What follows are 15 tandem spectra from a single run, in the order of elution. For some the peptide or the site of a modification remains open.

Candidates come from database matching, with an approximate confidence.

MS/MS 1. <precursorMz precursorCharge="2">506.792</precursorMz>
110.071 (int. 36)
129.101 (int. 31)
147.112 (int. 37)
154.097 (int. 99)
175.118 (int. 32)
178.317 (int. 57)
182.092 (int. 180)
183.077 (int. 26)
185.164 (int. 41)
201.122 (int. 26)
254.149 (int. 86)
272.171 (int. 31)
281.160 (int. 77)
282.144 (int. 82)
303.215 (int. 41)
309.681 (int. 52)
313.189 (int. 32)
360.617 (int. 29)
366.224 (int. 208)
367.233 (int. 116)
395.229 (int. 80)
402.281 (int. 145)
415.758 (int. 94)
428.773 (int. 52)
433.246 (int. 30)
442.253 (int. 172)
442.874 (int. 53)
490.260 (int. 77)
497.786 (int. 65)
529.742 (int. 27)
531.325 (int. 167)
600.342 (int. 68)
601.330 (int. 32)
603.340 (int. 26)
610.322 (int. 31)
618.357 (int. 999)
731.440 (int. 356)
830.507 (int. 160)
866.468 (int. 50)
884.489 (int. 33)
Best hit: (-17.03)-QAVISEVRK [0.99]
Modifications: cyclisation to pyroglutamate on the N-terminus
Elemental formula: C44H77N13O14
Theoretical neutral mass: 1011.5713 Da
Neutral mass: 1011.569 Da
Peak identities:
ion	m/z
y1-H2O	129.101
y1	147.112
b2	183.077
IS internal	201.122
a3	254.149
b3	282.144
y2	303.215
y5++	309.681
y6++	366.224
a4	367.233
b4	395.229
y3	402.281
y7++	415.758
p-H2O++	497.786
y4	531.325
y5-H2O	600.342
y5-NH3	601.330
y5	618.357
y6	731.440
y7	830.507
b8	866.468

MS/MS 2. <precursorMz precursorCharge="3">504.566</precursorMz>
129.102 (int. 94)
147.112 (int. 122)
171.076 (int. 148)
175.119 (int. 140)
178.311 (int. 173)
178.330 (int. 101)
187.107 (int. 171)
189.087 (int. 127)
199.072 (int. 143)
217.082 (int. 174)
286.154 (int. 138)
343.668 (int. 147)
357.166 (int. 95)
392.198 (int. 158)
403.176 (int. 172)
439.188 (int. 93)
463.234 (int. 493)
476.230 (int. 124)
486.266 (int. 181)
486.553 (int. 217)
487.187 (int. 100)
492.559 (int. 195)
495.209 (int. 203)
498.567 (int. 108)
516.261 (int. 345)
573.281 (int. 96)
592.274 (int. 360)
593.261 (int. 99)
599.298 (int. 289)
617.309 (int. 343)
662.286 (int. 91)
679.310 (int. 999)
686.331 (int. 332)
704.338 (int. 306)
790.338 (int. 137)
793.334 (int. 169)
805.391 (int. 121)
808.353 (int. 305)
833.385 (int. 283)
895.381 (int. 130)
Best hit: MRDLTSESEANMK [0.99]
Modifications: none
Elemental formula: C59H102N18O24S2
Theoretical neutral mass: 1510.6756 Da
Neutral mass: 1510.676 Da
Peak identities:
ion	m/z
y1-H2O	129.102
y1	147.112
TS-H2O internal	171.076
TS internal	189.087
SE-H2O internal	199.072
SE internal	217.082
b6-H2O++	343.668
y3	392.198
b3	403.176
y8-H2O++	439.188
y4	463.234
RDLT internal	486.266
p-H2O+++	498.567
b4	516.261
y5	592.274
b5-H2O	599.298
b5	617.309
y6-NH3	662.286
y6	679.310
b6-H2O	686.331
b6	704.338
y7-H2O	790.338
a7	805.391
y7	808.353
b7	833.385
y8	895.381

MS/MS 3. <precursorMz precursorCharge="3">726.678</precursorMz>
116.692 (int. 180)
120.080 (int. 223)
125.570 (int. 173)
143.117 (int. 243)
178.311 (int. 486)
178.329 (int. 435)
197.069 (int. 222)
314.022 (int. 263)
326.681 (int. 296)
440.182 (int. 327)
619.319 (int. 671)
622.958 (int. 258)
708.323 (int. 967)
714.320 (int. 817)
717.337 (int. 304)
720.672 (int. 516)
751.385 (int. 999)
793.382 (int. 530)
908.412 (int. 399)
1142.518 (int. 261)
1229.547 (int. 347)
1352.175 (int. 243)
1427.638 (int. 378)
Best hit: TTRPSHAPTSSFDFSNGGPSK [0.90]
Modifications: none
Elemental formula: C93H140N28O33
Theoretical neutral mass: 2177.0138 Da
Neutral mass: 2177.012 Da
Peak identities:
ion	m/z
imm F	120.080
y14++	714.320
p-H2O+++	720.672
b7	751.385
y8	793.382
y9	908.412
y11	1142.518
y12	1229.547
y14	1427.638

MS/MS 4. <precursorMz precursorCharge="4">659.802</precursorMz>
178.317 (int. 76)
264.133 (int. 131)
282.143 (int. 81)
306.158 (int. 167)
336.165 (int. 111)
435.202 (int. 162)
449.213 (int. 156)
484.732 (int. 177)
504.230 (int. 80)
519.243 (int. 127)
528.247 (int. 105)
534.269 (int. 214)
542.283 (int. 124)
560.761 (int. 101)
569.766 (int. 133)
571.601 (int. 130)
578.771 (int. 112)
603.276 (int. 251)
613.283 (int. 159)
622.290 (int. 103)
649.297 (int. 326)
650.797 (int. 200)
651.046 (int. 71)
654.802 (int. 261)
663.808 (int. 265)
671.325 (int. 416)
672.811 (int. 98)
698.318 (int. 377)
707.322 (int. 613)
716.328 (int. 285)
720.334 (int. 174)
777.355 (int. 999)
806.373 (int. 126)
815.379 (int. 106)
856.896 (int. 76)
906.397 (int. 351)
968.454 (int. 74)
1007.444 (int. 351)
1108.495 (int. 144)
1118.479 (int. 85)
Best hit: RFTHEPEASTSTSPTTEGADVEMR [0.99]
Modifications: none
Elemental formula: C108H170N32O43S
Theoretical neutral mass: 2635.1820 Da
Neutral mass: 2635.179 Da
Peak identities:
ion	m/z
y2	306.158
b5++	336.165
y3	435.202
b7++	449.213
b8++	484.732
y9++	504.230
b9-H2O++	519.243
b9++	528.247
y4	534.269
b4	542.283
b10-H2O++	569.766
b10++	578.771
y11++	603.276
b11-H2O++	613.283
b11++	622.290
y5	649.297
b12-H2O++	663.808
b5	671.325
b12++	672.811
b13-H2O++	707.322
b13++	716.328
y6	720.334
y7	777.355
b15-H2O++	806.373
b15++	815.379
b16-H2O++	856.896
y8	906.397
b8	968.454
y9	1007.444
y10	1108.495

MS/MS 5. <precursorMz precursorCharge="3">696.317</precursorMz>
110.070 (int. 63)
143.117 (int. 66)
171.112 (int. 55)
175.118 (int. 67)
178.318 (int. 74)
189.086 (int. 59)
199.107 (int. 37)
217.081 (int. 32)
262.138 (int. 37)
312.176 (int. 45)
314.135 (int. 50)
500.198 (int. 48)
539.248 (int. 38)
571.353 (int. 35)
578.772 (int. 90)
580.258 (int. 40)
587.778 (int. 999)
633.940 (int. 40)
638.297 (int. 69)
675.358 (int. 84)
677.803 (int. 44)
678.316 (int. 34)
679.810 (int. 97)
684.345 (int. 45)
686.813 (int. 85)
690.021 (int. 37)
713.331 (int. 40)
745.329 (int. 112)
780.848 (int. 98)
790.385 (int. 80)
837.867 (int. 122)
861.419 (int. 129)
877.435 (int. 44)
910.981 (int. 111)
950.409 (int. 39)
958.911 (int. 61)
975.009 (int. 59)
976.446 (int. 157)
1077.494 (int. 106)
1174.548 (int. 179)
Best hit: AVNQNAMAQIDHAM(+15.99)SGAGER [0.90]
Modifications: oxidation on M14
Elemental formula: C82H135N29O31S2
Theoretical neutral mass: 2085.9320 Da
Neutral mass: 2085.929 Da
Peak identities:
ion	m/z
imm H	110.070
a2	143.117
b2	171.112
y1	175.118
y11++	580.258
b12-H2O++	638.297
y13++	679.810
y14-CH4SO++	713.331
y14++	745.329
y15++	780.848
y16++	837.867
y18-NH3++	950.409
y18++	958.911

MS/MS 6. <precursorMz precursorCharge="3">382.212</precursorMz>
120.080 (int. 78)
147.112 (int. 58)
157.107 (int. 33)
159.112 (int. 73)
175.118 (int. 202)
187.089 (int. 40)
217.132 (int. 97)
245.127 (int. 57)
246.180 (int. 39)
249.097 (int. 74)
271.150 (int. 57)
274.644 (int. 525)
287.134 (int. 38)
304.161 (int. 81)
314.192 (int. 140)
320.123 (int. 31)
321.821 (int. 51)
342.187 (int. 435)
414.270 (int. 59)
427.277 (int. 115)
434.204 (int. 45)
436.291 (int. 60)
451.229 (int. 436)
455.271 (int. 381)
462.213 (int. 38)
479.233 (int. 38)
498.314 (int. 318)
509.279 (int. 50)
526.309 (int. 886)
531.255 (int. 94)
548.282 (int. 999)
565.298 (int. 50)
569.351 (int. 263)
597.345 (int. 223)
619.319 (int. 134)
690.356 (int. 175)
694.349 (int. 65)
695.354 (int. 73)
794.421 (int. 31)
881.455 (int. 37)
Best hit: RNALAAPFER [0.99]
Modifications: none
Elemental formula: C50H81N17O14
Theoretical neutral mass: 1143.6149 Da
Neutral mass: 1143.614 Da
Peak identities:
ion	m/z
imm F	120.080
y1-H2O	157.107
y1	175.118
PF-CO internal	217.132
PF internal	245.127
b2	271.150
y4++	274.644
y2-NH3	287.134
y2	304.161
a3	314.192
b3	342.187
a4	427.277
y3-NH3	434.204
y3	451.229
b4	455.271
a5	498.314
b5-NH3	509.279
b5	526.309
y4-NH3	531.255
y4	548.282
a6	569.351
b6	597.345
y5	619.319
y6	690.356

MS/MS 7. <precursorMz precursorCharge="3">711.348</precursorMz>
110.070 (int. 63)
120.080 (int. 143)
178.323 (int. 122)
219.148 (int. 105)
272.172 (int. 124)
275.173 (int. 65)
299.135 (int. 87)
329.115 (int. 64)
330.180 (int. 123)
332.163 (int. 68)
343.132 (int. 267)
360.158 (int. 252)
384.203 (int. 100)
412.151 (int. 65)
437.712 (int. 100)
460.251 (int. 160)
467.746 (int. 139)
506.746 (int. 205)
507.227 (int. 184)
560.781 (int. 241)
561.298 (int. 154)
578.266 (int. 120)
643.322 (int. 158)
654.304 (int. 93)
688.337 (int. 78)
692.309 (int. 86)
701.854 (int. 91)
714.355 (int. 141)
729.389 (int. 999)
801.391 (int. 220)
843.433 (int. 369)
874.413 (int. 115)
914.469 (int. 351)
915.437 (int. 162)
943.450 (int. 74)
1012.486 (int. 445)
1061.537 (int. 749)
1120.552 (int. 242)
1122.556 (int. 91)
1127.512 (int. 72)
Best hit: FVHVSHLNADPNSASAFYR [0.99]
Modifications: none
Elemental formula: C96H138N28O28
Theoretical neutral mass: 2131.0235 Da
Neutral mass: 2131.022 Da
Peak identities:
ion	m/z
imm H	110.070
imm F	120.080
a2	219.148
PNS internal	299.135
b3	384.203
b8++	467.746
y9++	506.746
b10++	560.781
y5	643.322
y6	714.355
y7	801.391
y8	915.437
y17++	943.450
y9	1012.486
b10	1120.552
y10	1127.512

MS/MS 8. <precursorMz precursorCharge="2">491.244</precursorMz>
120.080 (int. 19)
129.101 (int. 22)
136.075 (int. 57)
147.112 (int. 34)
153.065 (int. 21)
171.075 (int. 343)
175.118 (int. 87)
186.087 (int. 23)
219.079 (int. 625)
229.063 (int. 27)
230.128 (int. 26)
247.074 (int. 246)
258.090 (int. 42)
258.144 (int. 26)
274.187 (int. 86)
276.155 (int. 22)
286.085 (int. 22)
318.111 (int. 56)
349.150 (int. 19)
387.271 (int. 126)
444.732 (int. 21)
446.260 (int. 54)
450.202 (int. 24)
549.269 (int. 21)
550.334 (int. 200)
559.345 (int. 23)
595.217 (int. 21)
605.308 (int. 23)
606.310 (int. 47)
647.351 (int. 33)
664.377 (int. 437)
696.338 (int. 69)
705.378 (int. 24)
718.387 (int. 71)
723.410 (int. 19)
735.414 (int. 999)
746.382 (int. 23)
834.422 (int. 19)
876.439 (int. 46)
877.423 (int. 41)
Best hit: DMANYLVR [0.99]
Modifications: none
Elemental formula: C42H68N12O13S
Theoretical neutral mass: 980.4750 Da
Neutral mass: 980.473 Da
Peak identities:
ion	m/z
imm Y	136.075
y1	175.118
AN internal	186.087
a2	219.079
b2-H2O	229.063
b2	247.074
y2	274.187
b3	318.111
ANY internal	349.150
y3	387.271
y4	550.334
b5	595.217
y5-NH3	647.351
y5	664.377
y6-NH3	718.387
y6	735.414

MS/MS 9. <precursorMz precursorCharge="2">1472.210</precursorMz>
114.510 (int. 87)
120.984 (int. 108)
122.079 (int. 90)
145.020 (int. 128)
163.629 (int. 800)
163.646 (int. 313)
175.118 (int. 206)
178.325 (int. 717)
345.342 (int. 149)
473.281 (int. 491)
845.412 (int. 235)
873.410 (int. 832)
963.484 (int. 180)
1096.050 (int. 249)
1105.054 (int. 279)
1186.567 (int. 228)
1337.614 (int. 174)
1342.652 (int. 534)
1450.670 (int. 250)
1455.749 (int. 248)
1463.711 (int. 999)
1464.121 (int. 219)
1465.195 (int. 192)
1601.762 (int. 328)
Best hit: GVVSTEYHPAGTASMLPESEGGVVDNALR [0.60]
Neutral mass: 2942.405 Da
Peak identities:
ion	m/z
y1	175.118
y4	473.281
a8	845.412
b8	873.410
y13	1342.652
y14	1455.749
p-NH3++	1463.711
b16	1601.762

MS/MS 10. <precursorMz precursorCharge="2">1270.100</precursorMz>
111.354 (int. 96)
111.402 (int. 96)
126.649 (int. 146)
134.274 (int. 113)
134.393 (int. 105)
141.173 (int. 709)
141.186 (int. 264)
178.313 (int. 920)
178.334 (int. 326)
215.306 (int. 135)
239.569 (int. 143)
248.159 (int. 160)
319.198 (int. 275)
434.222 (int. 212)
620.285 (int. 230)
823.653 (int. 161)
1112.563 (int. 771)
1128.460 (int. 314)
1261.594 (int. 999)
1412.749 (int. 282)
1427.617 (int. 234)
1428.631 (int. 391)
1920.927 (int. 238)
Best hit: LRQLASQAEDWLYSEEGEDATK [0.90]
Modifications: none
Elemental formula: C109H167N29O41
Theoretical neutral mass: 2538.1874 Da
Neutral mass: 2538.185 Da
Peak identities:
ion	m/z
y2	248.159
y3	319.198
y4	434.222
y6	620.285
b10	1112.563
y10	1128.460
y12	1427.617
y12 isotope	1428.631

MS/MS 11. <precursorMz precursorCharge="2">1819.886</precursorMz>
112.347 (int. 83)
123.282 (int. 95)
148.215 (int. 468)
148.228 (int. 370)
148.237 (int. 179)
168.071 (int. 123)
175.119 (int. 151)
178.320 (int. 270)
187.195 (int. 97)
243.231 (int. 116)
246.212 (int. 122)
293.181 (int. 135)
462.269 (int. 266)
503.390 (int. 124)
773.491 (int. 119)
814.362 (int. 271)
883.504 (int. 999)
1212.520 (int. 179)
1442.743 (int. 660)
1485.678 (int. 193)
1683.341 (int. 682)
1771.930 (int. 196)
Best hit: TTAPPAASTSSDPSDVPALTLSEPSSSSNPPQVSLSR [0.60]
Neutral mass: 3637.757 Da
Peak identities:
ion	m/z
y1	175.119
y4	462.269
y8	883.504
y14	1442.743
b16	1485.678
y34++	1683.341

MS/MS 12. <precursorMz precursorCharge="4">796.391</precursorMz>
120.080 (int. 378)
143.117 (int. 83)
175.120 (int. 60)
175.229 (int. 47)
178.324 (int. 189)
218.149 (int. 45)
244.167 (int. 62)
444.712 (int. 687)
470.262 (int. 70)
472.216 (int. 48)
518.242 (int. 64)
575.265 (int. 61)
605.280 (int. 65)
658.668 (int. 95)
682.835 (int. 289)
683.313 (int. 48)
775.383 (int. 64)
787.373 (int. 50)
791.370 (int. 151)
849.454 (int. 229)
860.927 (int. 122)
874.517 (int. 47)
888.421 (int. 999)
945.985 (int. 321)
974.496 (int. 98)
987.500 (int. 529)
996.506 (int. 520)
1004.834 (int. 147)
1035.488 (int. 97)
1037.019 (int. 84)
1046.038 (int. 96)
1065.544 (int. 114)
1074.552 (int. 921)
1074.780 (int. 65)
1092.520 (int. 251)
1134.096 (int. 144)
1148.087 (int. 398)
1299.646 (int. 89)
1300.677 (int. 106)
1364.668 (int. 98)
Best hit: AVVEAIHEPPQEPHADGITVGFPWEEEAK [0.90]
Modifications: none
Elemental formula: C144H212N36O46
Theoretical neutral mass: 3181.5356 Da
Neutral mass: 3181.535 Da
Peak identities:
ion	m/z
imm F	120.080
a2	143.117
y2	218.149
y7++	444.712
b5	470.262
y8++	518.242
y5	605.280
y6	791.370
b8	849.454
b16++	860.927
y7	888.421
b18++	945.985
b19-H2O++	987.500
b19++	996.506
y27+++	1004.834
y8	1035.488
b20-H2O++	1037.019
b20++	1046.038
b21-H2O++	1065.544
b21++	1074.552
y9	1092.520
b22++	1148.087
b12	1300.677

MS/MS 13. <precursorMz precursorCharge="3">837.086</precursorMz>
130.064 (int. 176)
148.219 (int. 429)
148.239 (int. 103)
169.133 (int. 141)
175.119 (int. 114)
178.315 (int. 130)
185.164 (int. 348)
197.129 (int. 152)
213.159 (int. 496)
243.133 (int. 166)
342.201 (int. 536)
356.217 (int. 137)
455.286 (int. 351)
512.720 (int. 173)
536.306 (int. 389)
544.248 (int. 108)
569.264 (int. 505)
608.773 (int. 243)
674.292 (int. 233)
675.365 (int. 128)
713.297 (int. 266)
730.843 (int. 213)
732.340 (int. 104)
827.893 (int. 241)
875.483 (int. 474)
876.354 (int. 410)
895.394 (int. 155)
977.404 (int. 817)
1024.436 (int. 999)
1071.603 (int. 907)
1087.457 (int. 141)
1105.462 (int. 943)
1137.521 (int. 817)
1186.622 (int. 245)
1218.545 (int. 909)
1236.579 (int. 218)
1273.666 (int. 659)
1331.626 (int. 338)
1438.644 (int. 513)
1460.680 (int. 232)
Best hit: EARPDYYELVSDPVSLNTIEAK [0.90]
Modifications: none
Elemental formula: C111H173N27O39
Theoretical neutral mass: 2508.2384 Da
Neutral mass: 2508.236 Da
Peak identities:
ion	m/z
PV-CO internal	169.133
LV-CO internal	185.164
PV internal	197.129
LV internal	213.159
EL internal	243.133
ELV internal	342.201
b8++	512.720
y10++	536.306
b5	569.264
y6	675.365
b6	732.340
y8	875.483
b7	895.394
b8	1024.436
y10	1071.603
b9	1137.521
y11	1186.622
b10	1236.579
y12	1273.666
b12	1438.644

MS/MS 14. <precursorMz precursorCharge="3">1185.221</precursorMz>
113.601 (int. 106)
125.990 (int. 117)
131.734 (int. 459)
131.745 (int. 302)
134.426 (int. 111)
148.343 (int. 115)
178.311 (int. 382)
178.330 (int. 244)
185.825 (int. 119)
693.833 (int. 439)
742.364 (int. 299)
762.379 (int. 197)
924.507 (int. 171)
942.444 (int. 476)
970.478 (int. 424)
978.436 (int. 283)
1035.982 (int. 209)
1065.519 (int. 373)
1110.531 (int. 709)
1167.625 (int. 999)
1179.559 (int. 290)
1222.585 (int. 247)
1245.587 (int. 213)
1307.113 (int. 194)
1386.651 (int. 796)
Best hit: RQDAQQSGAPAPFEMPEDVLPSHPLDEVSYDK [0.60]
Neutral mass: 3552.641 Da
Peak identities:
ion	m/z
y12++	693.833
b14++	742.364
b9	942.444
y17++	970.478
b18++	978.436
y18++	1035.982
y9	1065.519
b11	1110.531
p-NH3+++	1179.559
y21++	1222.585
y12	1386.651

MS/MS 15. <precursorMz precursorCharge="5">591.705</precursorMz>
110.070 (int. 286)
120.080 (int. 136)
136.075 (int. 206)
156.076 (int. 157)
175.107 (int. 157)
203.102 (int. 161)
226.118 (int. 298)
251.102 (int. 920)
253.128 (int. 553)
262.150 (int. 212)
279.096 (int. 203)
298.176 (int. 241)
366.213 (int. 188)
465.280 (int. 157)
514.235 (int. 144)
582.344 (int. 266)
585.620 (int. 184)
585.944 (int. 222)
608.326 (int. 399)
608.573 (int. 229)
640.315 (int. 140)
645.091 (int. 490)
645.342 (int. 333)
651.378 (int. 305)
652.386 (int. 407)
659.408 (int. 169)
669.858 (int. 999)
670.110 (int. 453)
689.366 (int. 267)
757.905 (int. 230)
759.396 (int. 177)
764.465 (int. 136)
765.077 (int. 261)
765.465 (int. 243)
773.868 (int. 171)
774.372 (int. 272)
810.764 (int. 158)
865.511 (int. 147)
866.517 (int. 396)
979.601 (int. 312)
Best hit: DYVFHQVDETGRPVTDLSHVLTALNK [0.40]; or DYVFHQVDETGRPVTDLSHVITALNK [0.20]
I/L variants: identical fragment masses.
Neutral mass: 2953.489 Da
Peak identities (first sequence):
ion	m/z
imm H	110.070
imm F	120.080
imm Y	136.075
a2	251.102
b2	279.096
PVT internal	298.176
y6	659.408
y19+++	689.366
y21+++	765.077
y22+++	810.764

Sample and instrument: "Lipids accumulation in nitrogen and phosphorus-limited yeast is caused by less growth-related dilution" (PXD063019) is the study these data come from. Species listed for the study: Yarrowia lipolytica and Rhodotorula toruloides. Enzyme: trypsin. The data were collected using HCD fragmentation.